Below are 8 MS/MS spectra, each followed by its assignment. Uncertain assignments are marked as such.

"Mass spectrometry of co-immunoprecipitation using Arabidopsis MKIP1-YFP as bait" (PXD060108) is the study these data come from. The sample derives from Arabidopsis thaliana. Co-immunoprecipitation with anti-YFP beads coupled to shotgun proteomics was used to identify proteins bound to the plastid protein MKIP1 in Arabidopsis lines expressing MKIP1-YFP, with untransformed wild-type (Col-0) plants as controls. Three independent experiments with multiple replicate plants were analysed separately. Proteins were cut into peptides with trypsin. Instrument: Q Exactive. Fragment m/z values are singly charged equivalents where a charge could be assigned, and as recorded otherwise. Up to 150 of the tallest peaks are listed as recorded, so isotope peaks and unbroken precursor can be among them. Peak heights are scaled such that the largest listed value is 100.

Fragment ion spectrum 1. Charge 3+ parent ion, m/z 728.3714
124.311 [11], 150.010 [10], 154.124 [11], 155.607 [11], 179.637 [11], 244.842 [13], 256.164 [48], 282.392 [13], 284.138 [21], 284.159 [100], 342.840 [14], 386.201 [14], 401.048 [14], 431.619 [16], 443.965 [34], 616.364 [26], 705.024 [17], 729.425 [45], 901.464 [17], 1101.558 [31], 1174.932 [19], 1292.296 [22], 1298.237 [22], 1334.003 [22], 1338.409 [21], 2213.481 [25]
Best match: [+42.0106]-AGIVTEPWSVAENGNPSITAK [0.60]; else something unlisted [0.40]
Precursor neutral mass: 2182.092 Da
Peaks accounted for: 616.364 is y6, 901.464 is y9, 1101.558 is y11, 284.159 is b3, 256.164 is a3

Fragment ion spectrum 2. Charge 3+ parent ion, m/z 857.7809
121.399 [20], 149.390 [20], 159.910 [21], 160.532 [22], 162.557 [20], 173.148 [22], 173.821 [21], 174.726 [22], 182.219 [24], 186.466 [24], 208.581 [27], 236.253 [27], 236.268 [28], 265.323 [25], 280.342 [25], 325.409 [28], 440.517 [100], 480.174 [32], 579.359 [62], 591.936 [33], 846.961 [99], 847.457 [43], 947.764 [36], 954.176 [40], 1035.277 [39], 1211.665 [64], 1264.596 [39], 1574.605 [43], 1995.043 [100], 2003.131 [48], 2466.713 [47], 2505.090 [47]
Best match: TSSSTISTNPSSPISTASTGKPPLPR [0.60]; else something unlisted [0.40]
Precursor neutral mass: 2570.321 Da
Peaks accounted for: 579.359 is y5, 1211.665 is y12, 846.961 is y17(2+), 1995.043 is y20, 847.457 is y17(2+) isotope

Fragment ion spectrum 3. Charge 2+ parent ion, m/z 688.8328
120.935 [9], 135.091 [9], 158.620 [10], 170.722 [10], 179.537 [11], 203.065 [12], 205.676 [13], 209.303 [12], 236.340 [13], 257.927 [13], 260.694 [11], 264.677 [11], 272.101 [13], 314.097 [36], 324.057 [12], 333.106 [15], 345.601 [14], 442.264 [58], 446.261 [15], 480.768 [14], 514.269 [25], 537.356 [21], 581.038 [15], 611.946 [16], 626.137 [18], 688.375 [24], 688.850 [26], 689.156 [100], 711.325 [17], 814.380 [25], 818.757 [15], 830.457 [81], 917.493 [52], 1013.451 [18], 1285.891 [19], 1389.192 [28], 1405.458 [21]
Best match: DSEQSAAELALDK [0.90]
Formula: C56H93N15O25 | Error: +3.2 ppm | Precursor neutral mass: 1375.651 Da
Peaks accounted for: 446.261 is y4, 830.457 is y8, 917.493 is y9, 203.065 is b2, 514.269 is y10-H2O(2+), 314.097 is b3-H2O

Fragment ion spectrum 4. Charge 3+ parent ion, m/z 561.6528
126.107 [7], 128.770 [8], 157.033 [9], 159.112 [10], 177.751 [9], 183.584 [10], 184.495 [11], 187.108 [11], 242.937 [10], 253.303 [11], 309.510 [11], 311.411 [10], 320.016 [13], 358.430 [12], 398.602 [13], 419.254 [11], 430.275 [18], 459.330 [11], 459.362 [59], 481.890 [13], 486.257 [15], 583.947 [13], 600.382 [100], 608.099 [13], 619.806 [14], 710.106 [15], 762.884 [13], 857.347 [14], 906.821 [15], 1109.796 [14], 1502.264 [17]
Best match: SVADLLQDQLGLALAR [0.90]
Formula: C73H127N21O24 | Error: +0.2 ppm | Precursor neutral mass: 1681.937 Da
Peaks accounted for: 430.275 is y4, 600.382 is y6, 187.108 is b2, 486.257 is b5, 159.112 is a2

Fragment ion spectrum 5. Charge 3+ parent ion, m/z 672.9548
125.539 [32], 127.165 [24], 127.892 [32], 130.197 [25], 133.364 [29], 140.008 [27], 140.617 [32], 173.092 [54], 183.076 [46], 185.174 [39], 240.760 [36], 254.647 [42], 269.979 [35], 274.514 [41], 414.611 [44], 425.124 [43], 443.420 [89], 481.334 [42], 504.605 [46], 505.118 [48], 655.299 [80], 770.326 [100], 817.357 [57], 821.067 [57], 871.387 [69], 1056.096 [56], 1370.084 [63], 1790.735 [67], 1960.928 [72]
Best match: EAEETKEAEETDAAHDEL [0.60]; else something unlisted [0.40]
Precursor neutral mass: 2015.843 Da
Peaks accounted for: 655.299 is y6, 770.326 is y7, 871.387 is y8, 817.357 is b7, 183.076 is b2-H2O, 173.092 is a2

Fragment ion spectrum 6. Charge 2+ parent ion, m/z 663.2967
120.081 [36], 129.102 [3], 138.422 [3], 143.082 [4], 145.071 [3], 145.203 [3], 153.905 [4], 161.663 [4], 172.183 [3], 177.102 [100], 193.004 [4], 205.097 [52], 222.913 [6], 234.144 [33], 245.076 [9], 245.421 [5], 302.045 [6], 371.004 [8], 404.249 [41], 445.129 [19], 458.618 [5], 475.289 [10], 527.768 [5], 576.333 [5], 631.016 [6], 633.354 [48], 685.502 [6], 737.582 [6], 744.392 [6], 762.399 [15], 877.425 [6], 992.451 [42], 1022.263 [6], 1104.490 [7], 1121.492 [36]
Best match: GFEDDEGTAGLSK [0.99]
Formula: C55H84N14O24 | Error: +0.4 ppm | Precursor neutral mass: 1324.579 Da
Peaks accounted for: 234.144 is y2, 404.249 is y4, 475.289 is y5, 576.333 is y6, 633.354 is y7, 762.399 is y8, 877.425 is y9, 992.451 is y10, 1121.492 is y11, 205.097 is b2, 129.102 is y1-H2O, 744.392 is y8-H2O, 177.102 is a2, 245.076 is ED internal, 120.081 is immonium F

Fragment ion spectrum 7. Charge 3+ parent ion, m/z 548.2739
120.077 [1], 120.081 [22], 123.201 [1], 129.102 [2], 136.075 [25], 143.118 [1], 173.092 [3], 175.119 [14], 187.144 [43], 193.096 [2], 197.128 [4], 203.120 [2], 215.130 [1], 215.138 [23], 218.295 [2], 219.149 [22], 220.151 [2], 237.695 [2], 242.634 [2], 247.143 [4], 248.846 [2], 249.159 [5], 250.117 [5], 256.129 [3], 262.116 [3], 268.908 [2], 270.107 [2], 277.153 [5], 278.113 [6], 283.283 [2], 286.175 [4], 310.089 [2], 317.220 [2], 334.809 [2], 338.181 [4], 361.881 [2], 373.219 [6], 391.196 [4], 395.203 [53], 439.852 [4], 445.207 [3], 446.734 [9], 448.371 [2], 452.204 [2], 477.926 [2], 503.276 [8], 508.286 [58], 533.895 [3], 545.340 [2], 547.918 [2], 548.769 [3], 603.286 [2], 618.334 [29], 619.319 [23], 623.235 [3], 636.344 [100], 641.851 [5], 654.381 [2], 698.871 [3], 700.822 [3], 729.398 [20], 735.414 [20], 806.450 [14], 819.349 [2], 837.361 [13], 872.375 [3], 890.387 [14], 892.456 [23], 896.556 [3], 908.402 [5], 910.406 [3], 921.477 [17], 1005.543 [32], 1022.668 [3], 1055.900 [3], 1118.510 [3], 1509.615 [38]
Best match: TLATDGYDAVQIGYR [0.99]
Formula: C72H111N19O25 | Error: +0.0 ppm | Precursor neutral mass: 1641.800 Da
Peaks accounted for: 175.119 is y1, 338.181 is y2, 395.203 is y3, 508.286 is y4, 636.344 is y5, 735.414 is y6, 806.450 is y7, 921.477 is y8, 215.138 is b2, 286.175 is b3, 837.361 is b8, 908.402 is b9, 619.319 is y5-NH3, 197.128 is b2-H2O, 819.349 is b8-H2O, 890.387 is b9-H2O, 187.144 is a2, 173.092 is AT internal, 136.075 is immonium Y

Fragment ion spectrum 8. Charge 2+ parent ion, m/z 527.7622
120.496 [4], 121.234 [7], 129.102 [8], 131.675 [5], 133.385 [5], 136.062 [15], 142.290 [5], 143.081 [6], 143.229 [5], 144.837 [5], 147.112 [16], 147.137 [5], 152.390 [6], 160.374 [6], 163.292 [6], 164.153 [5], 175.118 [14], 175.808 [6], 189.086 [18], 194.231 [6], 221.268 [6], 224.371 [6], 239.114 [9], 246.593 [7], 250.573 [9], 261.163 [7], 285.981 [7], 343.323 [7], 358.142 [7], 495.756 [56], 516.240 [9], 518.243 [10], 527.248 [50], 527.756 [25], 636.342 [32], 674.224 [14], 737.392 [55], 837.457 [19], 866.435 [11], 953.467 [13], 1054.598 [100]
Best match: TSETGYIQR [0.99]
Formula: C44H71N13O17 | Error: +0.7 ppm | Precursor neutral mass: 1053.510 Da
Peaks accounted for: 175.118 is y1, 636.342 is y5, 737.392 is y6, 866.435 is y7, 953.467 is y8, 189.086 is b2, 527.756 is precursor(2+)